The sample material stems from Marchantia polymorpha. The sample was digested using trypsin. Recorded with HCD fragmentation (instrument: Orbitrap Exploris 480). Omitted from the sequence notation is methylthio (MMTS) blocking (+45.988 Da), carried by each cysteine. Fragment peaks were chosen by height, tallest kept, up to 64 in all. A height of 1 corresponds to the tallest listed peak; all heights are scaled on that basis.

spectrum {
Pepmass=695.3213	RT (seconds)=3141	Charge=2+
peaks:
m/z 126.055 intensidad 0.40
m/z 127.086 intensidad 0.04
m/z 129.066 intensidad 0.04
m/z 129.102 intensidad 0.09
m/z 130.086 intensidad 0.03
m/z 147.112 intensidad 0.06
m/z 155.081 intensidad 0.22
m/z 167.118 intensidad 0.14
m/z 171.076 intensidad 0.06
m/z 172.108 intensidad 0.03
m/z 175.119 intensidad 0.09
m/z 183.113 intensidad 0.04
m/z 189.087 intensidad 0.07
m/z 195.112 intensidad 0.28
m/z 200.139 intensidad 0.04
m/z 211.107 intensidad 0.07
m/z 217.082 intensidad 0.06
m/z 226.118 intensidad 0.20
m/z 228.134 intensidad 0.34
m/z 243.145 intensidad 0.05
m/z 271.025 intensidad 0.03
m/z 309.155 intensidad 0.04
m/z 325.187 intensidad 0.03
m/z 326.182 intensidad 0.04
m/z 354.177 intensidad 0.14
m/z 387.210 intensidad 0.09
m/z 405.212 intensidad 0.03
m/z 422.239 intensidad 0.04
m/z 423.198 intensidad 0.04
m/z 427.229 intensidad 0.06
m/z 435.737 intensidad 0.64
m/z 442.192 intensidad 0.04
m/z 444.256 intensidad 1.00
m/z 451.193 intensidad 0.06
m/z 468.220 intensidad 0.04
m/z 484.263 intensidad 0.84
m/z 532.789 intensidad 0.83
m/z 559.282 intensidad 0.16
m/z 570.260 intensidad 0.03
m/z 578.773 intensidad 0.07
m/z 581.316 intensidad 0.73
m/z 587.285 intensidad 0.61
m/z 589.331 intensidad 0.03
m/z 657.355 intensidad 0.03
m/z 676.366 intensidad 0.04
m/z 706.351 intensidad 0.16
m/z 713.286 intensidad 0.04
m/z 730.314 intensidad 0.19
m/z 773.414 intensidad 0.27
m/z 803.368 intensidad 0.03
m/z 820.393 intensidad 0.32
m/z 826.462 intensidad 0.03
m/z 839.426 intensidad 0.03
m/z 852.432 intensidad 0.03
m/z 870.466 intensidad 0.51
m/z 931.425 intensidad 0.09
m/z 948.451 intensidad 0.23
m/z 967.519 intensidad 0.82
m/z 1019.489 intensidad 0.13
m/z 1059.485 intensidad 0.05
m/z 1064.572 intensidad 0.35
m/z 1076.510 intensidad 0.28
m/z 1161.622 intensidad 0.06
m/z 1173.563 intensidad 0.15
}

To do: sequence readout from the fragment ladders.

Precursor at m/z 695.3213 and 2+, hence neutral mass 1388.628 Da.

Start at 19.018 (water plus a proton) and follow the y series from the C-terminus:
y1 175.119: +156.101 = R
y? 444.256: +269.137 = a gap of unknown composition
y? 559.282: +115.026 = D
y? 706.351: +147.069 = F
y? 820.393: +114.042 = N
y? 948.451: +128.058 = Q
y? 1019.489: +71.038 = A
y? 1076.510: +57.021 = G
y? 1173.563: +97.053 = P
The gap from the last y ion to the whole peptide (MH+) is 216.07, which corresponds to a gap (could be D + T, or E + S, in either order)

Here is the b series, read from the N-terminus and starting from a proton (1.007):
b2 217.082: +216.075 = a gap (could be D + T, or E + S, in either order)
b? 442.192: +225.110 = a gap (could be P + Q, in either order)

Reading, N- to C-terminus: [216.075 Da]PGAQNFD[269.137 Da]R (unresolved stretches are given as masses).

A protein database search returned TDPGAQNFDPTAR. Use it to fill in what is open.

TD accounts for the 216.075 gap (calc. 216.075).
PTA accounts for the 269.137 gap (calc. 269.138).
Peptide mass: 1388.632 Da (calculated).

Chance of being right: 99%
Ions assigned:
175.119: y(1) +R
444.256: y(4) +PTA
559.282: y(5) +D
706.351: y(6) +F
820.393: y(7) +N
948.451: y(8) +Q
1019.489: y(9) +A
1076.510: y(10) +G
1173.563: y(11) +P
587.285: y(11)++
217.082: b(2) +TD
442.192: b(5) +PGA
427.229: y(4)-NH3
803.368: y(7)-NH3
931.425: y(8)-NH3
1059.485: y(10)-NH3
578.773: y(11)-NH3++
189.087: a(2)
226.118: internal PGA
354.177: internal PGAQ
468.220: internal PGAQN